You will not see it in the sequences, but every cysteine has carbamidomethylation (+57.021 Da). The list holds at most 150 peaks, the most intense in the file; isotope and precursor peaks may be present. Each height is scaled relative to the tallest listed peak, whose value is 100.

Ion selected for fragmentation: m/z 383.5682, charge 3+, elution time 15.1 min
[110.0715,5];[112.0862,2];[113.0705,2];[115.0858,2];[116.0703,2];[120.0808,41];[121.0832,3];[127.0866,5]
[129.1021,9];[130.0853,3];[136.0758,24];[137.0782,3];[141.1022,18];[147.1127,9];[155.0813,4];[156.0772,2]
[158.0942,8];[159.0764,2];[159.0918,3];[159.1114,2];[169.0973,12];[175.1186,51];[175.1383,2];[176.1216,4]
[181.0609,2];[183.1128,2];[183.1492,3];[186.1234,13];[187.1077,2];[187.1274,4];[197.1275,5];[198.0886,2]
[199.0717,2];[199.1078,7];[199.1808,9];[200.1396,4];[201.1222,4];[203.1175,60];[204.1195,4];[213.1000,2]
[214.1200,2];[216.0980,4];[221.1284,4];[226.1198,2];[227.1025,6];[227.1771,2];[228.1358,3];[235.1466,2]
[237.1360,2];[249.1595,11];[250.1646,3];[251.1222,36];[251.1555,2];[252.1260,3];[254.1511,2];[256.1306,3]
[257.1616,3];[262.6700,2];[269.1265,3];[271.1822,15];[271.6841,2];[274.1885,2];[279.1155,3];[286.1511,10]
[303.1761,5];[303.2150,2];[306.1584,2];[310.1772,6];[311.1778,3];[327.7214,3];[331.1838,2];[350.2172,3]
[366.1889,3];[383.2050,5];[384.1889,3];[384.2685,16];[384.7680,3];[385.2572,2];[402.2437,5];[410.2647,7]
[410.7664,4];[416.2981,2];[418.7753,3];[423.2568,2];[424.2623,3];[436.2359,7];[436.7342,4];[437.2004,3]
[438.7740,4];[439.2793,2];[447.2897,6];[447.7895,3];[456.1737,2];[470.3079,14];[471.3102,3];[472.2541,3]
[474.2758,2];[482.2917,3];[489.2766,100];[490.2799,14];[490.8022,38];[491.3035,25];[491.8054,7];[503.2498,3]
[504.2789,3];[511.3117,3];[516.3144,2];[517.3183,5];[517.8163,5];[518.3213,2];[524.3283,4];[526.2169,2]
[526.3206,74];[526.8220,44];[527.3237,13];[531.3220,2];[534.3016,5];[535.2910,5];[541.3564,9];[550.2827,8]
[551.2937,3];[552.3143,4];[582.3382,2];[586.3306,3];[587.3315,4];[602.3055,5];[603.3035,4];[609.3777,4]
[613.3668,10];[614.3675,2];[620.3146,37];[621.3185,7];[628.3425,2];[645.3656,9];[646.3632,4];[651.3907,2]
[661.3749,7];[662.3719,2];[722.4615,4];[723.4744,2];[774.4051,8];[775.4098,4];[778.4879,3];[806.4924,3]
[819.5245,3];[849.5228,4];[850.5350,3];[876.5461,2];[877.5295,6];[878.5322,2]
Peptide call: PASGPLRPVVR
Conf.: high
Also possible: n/a
Chemical formula: C51H89N17O13 | Error: +0.2 ppm | Intensity explained: 35% | Backbone bonds with an ion: 7 of 10 | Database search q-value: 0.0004 | Observed mass: 1147.683 Da | Order taken from the database: P5-R7, P8-V9
Ions assigned: y10^2+ at 526.3206, y1 at 175.1186, y10^2+ iso1 at 526.8220, y9^2+ at 490.8022, y9^2+ iso1 at 491.3035, a2 at 141.1022, y4 at 470.3079, y10^2+ iso2 at 527.3237, b2 at 169.0973, y1-NH3 at 158.0942, y9^2+ iso2 at 491.8054, y7-NH3^2+ at 410.2647, b7-H2O at 661.3749, y8^2+ at 447.2897, y10-H2O^2+ at 517.3183, y10-H2O^2+ iso1 at 517.8163, y6-NH3 at 722.4615, internal ASG at 216.0980, y5-NH3 at 609.3777, y7-NH3^2+ iso1 at 410.7664, y8-NH3^2+ at 438.7740, y1 iso1 at 176.1216, y8^2+ iso1 at 447.7895, y9-NH3^2+ at 482.2917, y4 iso1 at 471.3102, y7-NH3 at 819.5245, b3 at 256.1306, y2-NH3 at 257.1616, y7^2+ at 418.7753, a3 at 228.1358, y8-NH3^2+ iso1 at 439.2793, imm R-NH3 at 112.0862, y2 at 274.1885, y8-NH3 at 876.5461, b7-H2O iso1 at 662.3719, internal ASG-H2O at 198.0886, y10-H2O^2+ iso2 at 518.3213

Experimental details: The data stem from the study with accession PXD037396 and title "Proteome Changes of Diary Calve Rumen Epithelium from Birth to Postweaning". The sample was prepared from Bos taurus. Enzymatic digestion was performed using trypsin. Instrument: Q Exactive HF, HCD.